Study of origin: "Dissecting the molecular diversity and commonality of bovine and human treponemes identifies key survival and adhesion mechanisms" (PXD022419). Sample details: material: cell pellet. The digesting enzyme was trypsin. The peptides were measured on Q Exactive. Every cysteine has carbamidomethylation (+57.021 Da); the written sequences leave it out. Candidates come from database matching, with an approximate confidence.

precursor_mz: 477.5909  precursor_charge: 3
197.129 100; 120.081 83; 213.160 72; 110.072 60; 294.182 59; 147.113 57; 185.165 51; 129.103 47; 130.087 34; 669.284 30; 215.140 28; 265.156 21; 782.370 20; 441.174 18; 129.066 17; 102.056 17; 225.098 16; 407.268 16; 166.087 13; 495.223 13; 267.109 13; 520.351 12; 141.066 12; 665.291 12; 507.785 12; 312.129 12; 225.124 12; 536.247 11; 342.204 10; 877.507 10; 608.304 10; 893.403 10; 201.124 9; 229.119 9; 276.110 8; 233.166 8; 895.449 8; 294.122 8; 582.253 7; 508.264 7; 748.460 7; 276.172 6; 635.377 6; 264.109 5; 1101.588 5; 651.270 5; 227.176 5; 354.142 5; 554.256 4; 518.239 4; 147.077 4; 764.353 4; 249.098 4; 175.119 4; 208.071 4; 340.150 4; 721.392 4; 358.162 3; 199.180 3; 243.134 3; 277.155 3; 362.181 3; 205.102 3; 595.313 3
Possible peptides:
#1 ELSSHELDLLFK - 99%
Elemental formula: C65H103N15O21 | Monoisotopic mass: 1429.7453 Da | Precursor error: +3.9 ppm | Intensity explained: 60% | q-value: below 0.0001
Assigned peaks:
a1	102.056
imm. H	110.072
imm. F	120.081
y1-H2O	129.103
y1-NH3	130.087
y1	147.113
int(LL-CO)	199.180
int(LS)	201.124
a2	215.140
int(SH)	225.098
b2-H2O	225.124
int(LL)	227.176
int(LD)	229.119
b2	243.134
int(HE-H2O)	249.098
int(HE)	267.109
y2-H2O	276.172
y2-NH3	277.155
int(SSH-H2O)	294.122
y2	294.182
int(SSH)	312.129
int(ELD-H2O)	340.150
int(LDL)	342.204
int(SHE)	354.142
int(ELD)	358.162
y3	407.268
int(SSHE)	441.174
int(HELD)	495.223
y8++	507.785
y4	520.351
b5-H2O	536.247
b5	554.256
y5	635.377
b6-H2O	665.291
y6	748.460
y7	877.507
b8-H2O	893.403
y9	1101.588